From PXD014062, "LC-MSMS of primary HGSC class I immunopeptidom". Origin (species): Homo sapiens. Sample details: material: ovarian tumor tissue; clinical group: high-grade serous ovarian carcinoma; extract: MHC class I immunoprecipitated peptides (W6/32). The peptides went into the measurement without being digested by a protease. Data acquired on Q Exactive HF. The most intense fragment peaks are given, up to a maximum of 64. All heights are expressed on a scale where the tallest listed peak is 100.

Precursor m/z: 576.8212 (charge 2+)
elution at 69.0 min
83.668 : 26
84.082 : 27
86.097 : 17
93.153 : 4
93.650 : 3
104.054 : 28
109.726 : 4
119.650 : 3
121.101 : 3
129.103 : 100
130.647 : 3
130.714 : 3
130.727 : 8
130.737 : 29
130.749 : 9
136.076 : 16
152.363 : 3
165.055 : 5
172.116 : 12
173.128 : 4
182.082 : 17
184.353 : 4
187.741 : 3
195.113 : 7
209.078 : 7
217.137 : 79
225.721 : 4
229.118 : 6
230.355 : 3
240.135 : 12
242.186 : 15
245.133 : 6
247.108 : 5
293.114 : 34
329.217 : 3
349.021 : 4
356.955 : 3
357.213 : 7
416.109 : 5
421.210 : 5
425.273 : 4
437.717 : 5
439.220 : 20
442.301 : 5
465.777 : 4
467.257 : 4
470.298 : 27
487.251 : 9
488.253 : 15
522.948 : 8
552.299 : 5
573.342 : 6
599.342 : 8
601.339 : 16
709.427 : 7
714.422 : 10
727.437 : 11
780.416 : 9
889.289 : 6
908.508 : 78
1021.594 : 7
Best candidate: MLKDIIKEY
Probability correct: 0.99
PTMs: none
Chemical formula: C53H89N11O15S
Calculated mass: 1151.6260 Da
Precursor error: +1.6 ppm
Protein's organism: Homo sapiens
Precursor neutral mass: 1151.628 Da
Order not fixed by the main ion series: K7-E8
What each peak is: 84.082 imm(K-NH3), 86.097 imm(L/I), 104.054 imm(M), 136.076 imm(Y), 182.082 y1, 217.137 a2, 229.118 int DI, 242.186 int LK, 245.133 b2, 293.114 y2-H2O, 357.213 int LKD, 421.210 y3-H2O, 439.220 y3, 470.298 int LKDI, 488.253 b4, 552.299 y4, 573.342 a5, 601.339 b5, 714.422 b6, 780.416 y6, 908.508 y7, 1021.594 y8